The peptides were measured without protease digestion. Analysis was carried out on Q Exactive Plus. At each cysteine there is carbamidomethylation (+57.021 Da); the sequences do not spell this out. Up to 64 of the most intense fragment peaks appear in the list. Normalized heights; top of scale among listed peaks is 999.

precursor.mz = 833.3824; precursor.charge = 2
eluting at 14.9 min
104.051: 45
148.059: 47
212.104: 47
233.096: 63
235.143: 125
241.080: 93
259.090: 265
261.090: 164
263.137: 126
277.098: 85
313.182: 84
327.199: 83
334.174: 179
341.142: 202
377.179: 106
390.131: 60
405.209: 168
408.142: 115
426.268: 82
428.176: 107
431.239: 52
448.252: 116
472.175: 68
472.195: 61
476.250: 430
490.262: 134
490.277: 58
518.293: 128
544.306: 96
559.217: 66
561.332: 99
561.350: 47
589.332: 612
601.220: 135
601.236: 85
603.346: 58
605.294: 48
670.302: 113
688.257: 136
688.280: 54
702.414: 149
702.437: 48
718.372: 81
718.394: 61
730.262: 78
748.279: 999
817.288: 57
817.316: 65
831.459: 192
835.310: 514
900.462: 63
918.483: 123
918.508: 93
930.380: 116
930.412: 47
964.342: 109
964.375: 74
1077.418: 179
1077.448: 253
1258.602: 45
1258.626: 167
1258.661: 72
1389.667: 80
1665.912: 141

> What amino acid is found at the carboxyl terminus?
It is glutamate (E).

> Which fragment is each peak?
104.051 (imm M); 148.059 (y1); 212.104 (int PGG); 233.096 (int EM-CO); 235.143 (a2); 259.090 (y2-H2O); 261.090 (int EM); 263.137 (b2); 277.098 (y2); 327.199 (int AAAI); 334.174 (b3); 341.142 (int PGGE); 390.131 (y3-H2O); 405.209 (b4); 408.142 (y3); 448.252 (a5); 476.250 (b5); 589.332 (b6); 702.414 (b7); 730.262 (y7-H2O); 748.279 (y7); 831.459 (b8); 835.310 (y8); 918.483 (b9); 964.342 (y9); 1077.448 (y10); 1258.626 (b13); 1389.667 (b14)

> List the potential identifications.
1) YVAAAIIESPGGEMEE - high

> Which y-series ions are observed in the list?
y1, y2, y3, y7, y8, y9 and y10.

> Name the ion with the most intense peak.
At m/z 748.279 the ion is y7, which denotes the last 7 residues (PGGEMEE), charge 1+.